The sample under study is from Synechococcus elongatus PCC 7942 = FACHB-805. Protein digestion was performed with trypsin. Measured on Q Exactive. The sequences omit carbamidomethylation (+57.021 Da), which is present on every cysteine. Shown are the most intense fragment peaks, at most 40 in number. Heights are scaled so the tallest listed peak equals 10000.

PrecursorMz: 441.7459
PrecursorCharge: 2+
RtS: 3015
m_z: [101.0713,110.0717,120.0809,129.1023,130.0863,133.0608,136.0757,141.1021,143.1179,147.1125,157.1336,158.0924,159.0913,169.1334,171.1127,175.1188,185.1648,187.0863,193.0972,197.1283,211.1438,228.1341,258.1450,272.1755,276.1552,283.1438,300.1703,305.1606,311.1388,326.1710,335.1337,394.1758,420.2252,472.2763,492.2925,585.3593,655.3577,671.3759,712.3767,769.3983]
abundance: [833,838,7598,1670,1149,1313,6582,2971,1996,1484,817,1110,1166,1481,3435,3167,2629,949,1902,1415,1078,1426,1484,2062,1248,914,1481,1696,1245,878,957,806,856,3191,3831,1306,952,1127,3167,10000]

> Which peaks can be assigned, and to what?
175.1188 y1+ +R
492.2925 y4+ +GLF
655.3577 y5+ +Y
712.3767 y6+ +G
769.3983 y7+ +G
171.1127 b2+ +LG
228.1341 b3+ +G
158.0924 y1-NH3+
305.1606 y2-NH3+
143.1179 a2+
335.1337 int. GGYG
120.0809 imm. F
136.0757 imm. Y

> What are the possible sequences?
LGGYGLFR
Match probability: 99%

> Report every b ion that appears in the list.
b2 and b3.

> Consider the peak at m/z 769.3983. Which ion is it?
mz=769.3983; ion=y7+; description=the last 7 residues (GGYGLFR), charge 1+

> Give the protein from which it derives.
Proton-translocating NADH-quinone oxidoreductase, chain M (Synpcc7942_2092, Q31LE7), residues 249 to 256 (not unique: other genes encoding it, 2).

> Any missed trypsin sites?
Missed sites: 0.